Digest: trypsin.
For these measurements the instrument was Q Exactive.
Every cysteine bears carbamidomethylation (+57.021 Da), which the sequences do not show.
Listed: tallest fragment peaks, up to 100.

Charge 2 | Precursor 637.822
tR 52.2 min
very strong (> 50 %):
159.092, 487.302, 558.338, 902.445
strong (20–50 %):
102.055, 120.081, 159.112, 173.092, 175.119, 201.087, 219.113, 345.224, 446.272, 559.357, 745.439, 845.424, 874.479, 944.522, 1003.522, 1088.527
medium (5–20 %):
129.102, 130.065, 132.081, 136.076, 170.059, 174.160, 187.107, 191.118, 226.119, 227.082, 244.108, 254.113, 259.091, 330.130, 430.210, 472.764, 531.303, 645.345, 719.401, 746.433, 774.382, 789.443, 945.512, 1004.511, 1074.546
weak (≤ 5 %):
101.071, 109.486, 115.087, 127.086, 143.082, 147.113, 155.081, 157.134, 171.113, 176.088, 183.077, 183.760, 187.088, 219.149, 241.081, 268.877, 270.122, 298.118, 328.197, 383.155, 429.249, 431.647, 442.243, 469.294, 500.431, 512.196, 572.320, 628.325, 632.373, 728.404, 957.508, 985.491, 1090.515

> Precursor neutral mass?
First m/z − 1.00728, then × 2: 1273.629 Da.

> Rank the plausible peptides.
EAAEEWLTGLR
How sure: 99%
Alternatives: none found

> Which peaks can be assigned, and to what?
102.06: a_1; 159.09: immonium W; 173.09: a_2; 175.12: y_1; 183.08: b_2-H2O; 201.09: b_2; 254.11: b_3-H2O; 328.20: y_3-NH3; 330.13: int(AEE); 345.22: y_3; 383.16: b_4-H2O; 429.25: y_4-NH3; 446.27: y_4; 512.20: b_5-H2O; 559.36: y_5; 728.40: y_6-NH3; 745.44: y_6; 874.48: y_7; 1003.52: y_8

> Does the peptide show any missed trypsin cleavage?
There are none.

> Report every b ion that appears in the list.
b2.